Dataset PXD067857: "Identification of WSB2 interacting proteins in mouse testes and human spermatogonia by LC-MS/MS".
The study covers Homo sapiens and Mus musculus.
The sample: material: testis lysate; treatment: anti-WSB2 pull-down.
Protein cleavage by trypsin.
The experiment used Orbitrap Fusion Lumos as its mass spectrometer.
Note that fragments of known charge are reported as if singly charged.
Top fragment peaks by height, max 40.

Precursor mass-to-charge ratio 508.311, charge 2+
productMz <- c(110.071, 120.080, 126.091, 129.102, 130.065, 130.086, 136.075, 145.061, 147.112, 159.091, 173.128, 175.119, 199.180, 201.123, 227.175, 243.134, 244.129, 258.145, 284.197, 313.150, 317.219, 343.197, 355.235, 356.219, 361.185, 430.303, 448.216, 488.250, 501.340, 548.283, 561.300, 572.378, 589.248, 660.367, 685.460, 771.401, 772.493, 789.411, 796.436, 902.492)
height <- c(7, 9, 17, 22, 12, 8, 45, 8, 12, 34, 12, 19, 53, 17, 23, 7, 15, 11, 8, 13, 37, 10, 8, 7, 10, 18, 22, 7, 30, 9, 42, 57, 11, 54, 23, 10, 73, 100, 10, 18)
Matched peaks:
ion	m/z
y1	147.112
y2	317.219
y3	430.303
y4	501.340
y5	572.378
y6	685.460
y7	772.493
b2	145.061
b3	244.129
y1-H2O	129.102
y1-NH3	130.086
b4-H2O	313.150
int. SLAA	343.197
int. ALK(ac)	355.235
Imm-K(ac)-NH3	126.091
Peptide: SGVSLAALK(ac)K - 0.90
Mods: acetylation on K9 | Chemical formula: C45H82N12O14 | Monoisotopic mass: 1014.6073 Da | Explained intensity: 39% | Bonds covered: 8 of 9 | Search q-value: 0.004 | Measured neutral mass: 1014.607 Da